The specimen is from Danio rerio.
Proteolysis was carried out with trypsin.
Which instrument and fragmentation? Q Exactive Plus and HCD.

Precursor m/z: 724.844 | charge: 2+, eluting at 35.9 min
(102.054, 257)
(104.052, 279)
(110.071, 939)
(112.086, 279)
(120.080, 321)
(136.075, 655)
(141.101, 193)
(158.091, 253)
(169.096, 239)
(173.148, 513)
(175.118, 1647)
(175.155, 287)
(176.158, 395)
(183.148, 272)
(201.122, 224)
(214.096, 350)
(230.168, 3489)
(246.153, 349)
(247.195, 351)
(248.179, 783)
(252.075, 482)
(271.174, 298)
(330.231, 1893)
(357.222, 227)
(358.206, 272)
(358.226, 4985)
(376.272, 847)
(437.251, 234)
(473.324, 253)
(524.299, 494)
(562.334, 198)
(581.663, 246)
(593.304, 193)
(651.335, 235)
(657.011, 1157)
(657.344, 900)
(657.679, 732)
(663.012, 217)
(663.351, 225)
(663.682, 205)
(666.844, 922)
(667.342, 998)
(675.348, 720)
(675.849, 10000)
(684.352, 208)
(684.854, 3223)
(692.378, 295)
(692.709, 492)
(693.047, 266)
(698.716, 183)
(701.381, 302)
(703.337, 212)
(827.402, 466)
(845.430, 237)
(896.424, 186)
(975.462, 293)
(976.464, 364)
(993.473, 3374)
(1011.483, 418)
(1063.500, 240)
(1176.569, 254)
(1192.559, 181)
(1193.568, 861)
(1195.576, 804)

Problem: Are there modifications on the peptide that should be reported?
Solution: Yes. The peptide carries the following: a TMT 6/10/11-plex tag on the N-terminus and phosphorylation on S3.

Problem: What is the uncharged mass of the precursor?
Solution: M = (m/z − 1.00728) × 2 = 1447.673 Da.

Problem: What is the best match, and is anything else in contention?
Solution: (+229.16)-QPS(+79.97)FSSMSLR 98%

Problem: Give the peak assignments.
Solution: imm. M = 104.052; imm. R-NH3 = 112.086; imm. F = 120.080; y1-NH3+ = 158.091; y1+ = 175.118; internal SL = 201.122; whole tag = 230.168; y2-NH3+ = 271.174; a1+ = 330.231; y3-H2O+ = 357.222; y3-NH3+ = 358.206; b1+ = 358.226; b3-H3PO4+ = 524.299; y5+ = 593.304; precursor-H3PO4++ = 675.849; y7+ = 827.402; b6-H3PO4+ = 845.430; y8-H3PO4+ = 896.424; b7-H3PO4+ = 976.464; y9-H3PO4+ = 993.473; b8-H3PO4+ = 1063.500; b9-H3PO4+ = 1176.569

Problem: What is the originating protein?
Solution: Si:ch211-243g18.2 (si:ch211-243g18.2, F6P9S6), residues 15 to 24.